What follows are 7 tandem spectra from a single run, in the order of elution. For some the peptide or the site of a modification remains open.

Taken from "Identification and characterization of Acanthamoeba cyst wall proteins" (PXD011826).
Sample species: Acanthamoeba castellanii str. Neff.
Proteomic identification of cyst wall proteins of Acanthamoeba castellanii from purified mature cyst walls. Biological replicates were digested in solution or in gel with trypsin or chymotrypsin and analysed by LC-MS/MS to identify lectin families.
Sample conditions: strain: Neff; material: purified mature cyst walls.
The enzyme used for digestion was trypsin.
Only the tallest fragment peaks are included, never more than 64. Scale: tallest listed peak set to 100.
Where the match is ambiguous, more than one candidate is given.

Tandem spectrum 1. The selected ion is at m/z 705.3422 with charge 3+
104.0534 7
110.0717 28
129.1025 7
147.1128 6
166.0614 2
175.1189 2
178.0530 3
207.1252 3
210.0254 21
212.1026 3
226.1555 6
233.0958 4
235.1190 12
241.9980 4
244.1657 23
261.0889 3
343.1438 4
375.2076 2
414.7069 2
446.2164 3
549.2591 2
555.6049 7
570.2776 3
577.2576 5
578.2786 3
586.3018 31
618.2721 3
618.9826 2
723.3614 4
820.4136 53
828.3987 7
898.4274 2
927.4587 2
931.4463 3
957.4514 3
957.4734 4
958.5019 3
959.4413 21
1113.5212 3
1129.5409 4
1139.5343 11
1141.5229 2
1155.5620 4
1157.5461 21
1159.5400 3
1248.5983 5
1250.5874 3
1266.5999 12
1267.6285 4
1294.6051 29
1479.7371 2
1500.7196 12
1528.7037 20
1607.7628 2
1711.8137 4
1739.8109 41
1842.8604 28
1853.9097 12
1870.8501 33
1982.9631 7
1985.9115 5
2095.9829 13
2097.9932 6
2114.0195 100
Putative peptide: MESNRPLMPTHPHPNMPK - 99%
What each peak is: 104.05 M immonium | 110.07 H immonium | 129.10 y(1)-H2O | 147.11 y(1) | 207.13 internal HP-CO | 212.10 internal PN | 226.16 y(2)-H2O | 233.10 a(2) | 235.12 internal HP | 244.17 y(2) | 261.09 b(2) | 343.14 internal PNM | 375.21 y(3) | 414.71 b(7)^2 | 446.22 internal PHPN | 570.28 b(10)-H2O^2 | 577.26 internal PHPNM | 586.30 y(5) | 618.27 b(5) | 723.36 y(6) | 820.41 y(7) | 828.40 b(7) | 927.46 y(16)^2 | 931.45 a(8) | 957.47 y(8) | 959.44 b(8) | 1139.53 b(10)-H2O | 1155.56 y(10) | 1157.55 b(10) | 1266.60 a(11) | 1294.61 b(11) | 1479.74 y(13)-NH3 | 1500.72 a(13) | 1528.70 b(13) | 1607.76 b(14)-H2O | 1711.81 a(15) | 1739.81 b(15) | 1842.86 a(16) | 1853.91 y(16) | 1870.85 b(16) | 1982.96 y(17) | 2114.02 precursor

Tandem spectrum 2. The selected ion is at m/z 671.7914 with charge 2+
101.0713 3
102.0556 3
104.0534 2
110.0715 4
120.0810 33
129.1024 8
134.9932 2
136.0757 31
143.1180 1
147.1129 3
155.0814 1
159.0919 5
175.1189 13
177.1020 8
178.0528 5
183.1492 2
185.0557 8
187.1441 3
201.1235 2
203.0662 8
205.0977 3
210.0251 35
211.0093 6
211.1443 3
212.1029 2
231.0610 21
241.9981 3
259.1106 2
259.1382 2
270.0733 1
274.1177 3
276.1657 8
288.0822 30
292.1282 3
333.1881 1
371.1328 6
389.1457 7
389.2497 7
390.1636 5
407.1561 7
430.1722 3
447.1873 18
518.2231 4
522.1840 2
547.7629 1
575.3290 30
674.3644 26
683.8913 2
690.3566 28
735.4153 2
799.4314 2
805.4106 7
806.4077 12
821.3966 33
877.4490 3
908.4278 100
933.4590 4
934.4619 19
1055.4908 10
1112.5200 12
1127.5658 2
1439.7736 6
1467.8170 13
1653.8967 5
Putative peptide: DDGFSMDWITR - 99%
What each peak is: 104.05 M immonium | 120.08 F immonium | 159.09 W immonium | 175.12 y(1) | 177.10 internal GF-CO | 203.07 a(2) | 205.10 internal GF | 231.06 b(2) | 259.14 y(2)-NH3 | 270.07 b(3)-H2O | 274.12 internal GFS-H2O | 276.17 y(2) | 288.08 b(3) | 292.13 internal GFS | 389.25 y(3) | 407.16 internal DGFS | 522.18 b(5) | 547.76 y(9)-H2O^2 | 575.33 y(4) | 690.36 y(5) | 821.40 y(6) | 908.43 y(7) | 1055.49 y(8) | 1112.52 y(9)

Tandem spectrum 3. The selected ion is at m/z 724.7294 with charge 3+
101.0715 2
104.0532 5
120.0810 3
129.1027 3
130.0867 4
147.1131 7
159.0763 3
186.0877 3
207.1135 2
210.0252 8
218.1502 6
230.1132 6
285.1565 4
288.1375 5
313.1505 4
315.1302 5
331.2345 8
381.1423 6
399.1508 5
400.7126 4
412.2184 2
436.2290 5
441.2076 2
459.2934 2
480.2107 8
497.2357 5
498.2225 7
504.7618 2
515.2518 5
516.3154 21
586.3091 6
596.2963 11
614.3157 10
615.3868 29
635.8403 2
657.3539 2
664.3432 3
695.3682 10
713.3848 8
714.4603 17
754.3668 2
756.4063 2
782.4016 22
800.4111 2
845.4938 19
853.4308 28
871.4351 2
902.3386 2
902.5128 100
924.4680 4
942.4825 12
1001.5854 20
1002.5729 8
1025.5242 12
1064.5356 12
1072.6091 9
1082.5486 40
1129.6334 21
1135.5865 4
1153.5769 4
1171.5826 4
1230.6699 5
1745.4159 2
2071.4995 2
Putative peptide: QGETVVVSAATGAVGMVVGQLAK - 99%
What each peak is: 101.07 a(1) | 104.05 M immonium | 129.10 y(1)-H2O | 130.09 y(1)-NH3 | 147.11 y(1) | 159.08 internal SA | 186.09 b(2) | 218.15 y(2) | 230.11 internal SAA | 285.16 internal VGQ | 288.14 internal VGM | 315.13 b(3) | 331.23 y(3) | 399.15 b(4)-NH3 | 459.29 y(4) | 497.24 b(5)-H2O | 498.22 b(5)-NH3 | 515.25 b(5) | 516.32 y(5) | 596.30 b(6)-H2O | 614.32 b(6) | 615.39 y(6) | 695.37 b(7)-H2O | 713.38 b(7) | 714.46 y(7) | 782.40 b(8)-H2O | 800.41 b(8) | 845.49 y(8) | 853.43 b(9)-H2O | 902.51 y(9) | 924.47 b(10)-H2O | 942.48 b(10) | 1001.59 y(10) | 1025.52 b(11)-H2O | 1072.61 y(11) | 1082.55 b(12)-H2O | 1129.63 y(12) | 1153.58 b(13)-H2O | 1171.58 b(13)

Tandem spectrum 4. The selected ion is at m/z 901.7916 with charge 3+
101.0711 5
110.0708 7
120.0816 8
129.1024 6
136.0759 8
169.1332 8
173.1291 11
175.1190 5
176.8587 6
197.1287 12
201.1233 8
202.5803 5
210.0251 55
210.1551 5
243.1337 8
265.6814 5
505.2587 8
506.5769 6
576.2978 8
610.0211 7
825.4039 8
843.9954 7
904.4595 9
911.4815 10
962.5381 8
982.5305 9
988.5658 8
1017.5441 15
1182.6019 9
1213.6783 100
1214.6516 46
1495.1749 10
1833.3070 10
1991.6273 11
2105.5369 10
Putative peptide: SITDAC(+57.02)LSWQQTVPVLQSLAC(+57.02)AVR - 90%
What each peak is: 101.07 Q immonium | 173.13 a(2) | 175.12 y(1) | 201.12 b(2) | 505.26 y(4) | 576.30 y(5) | 904.46 y(8) | 1017.54 y(9) | 1213.68 y(11)

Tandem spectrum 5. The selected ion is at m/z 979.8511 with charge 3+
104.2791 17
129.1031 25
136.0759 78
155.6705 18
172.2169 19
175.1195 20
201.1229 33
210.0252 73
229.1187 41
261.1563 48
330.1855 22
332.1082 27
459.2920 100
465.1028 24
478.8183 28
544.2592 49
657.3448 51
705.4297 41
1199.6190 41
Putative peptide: DLSDLIKPEDAIDTDYLTTLFVVVNK - 60% / something else - 40%
What each peak is: 129.10 y(1)-H2O | 136.08 Y immonium | 201.12 a(2) | 229.12 b(2) | 261.16 y(2) | 332.11 internal DTD | 459.29 y(4) | 544.26 b(5) | 657.34 b(6) | 705.43 y(6)

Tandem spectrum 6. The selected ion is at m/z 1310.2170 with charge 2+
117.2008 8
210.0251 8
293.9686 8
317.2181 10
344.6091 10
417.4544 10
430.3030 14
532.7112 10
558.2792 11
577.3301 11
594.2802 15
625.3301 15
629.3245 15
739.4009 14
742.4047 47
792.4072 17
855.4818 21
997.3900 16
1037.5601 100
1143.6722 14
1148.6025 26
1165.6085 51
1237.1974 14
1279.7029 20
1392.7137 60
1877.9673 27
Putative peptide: VTASQAALLQMLNIQPFEYALAVK - 90%
What each peak is: 317.22 y(3) | 430.30 y(4) | 558.28 b(6) | 629.32 b(7) | 742.40 b(8) | 855.48 b(9) | 1037.56 y(9) | 1148.60 y(10)-NH3 | 1165.61 y(10)

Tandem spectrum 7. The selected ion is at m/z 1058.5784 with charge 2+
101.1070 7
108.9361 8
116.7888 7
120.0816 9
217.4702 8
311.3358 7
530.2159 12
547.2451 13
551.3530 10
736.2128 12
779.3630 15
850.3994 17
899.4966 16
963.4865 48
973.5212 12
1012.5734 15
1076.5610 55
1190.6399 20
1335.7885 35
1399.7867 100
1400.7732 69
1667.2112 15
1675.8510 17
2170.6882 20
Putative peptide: VAPTFSNPLLILAATVAM(+15.99)DR - 90%
What each peak is: 120.08 F immonium | 547.25 internal PTFSN | 779.36 y(7) | 850.40 y(8) | 963.49 y(9) | 973.52 y(18)^2 | 1012.57 y(10)-CH4SO | 1076.56 y(10) | 1335.79 y(13)-CH4SO | 1399.79 y(13)